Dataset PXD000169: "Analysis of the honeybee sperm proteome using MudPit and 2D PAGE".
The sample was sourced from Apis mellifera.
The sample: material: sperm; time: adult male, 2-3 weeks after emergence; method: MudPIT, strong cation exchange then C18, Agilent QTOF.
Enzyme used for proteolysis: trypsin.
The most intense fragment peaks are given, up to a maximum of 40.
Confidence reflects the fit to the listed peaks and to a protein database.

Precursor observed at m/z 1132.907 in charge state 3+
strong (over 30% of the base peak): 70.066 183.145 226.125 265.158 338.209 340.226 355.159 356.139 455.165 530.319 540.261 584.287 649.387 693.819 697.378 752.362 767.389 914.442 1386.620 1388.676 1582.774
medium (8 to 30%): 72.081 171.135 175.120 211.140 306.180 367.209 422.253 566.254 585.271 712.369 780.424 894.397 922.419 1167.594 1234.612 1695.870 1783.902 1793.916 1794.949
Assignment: LQAAAEQPEEVPIEVPLPVPLEEDIAWEER 60%
Measured neutral mass: 3395.699 Da
Peak identities:
- Imm-P, 70.066
- Imm-V, 72.081
- y1, 175.120
- EQP internal, 355.159
- PEE internal, 356.139
- b4-NH3, 367.209
- b6, 584.287
- PIEVPL internal, 649.387
- y11²⁺, 693.819
- b7, 712.369
- y11, 1386.620
- y13, 1582.774
- y14, 1695.870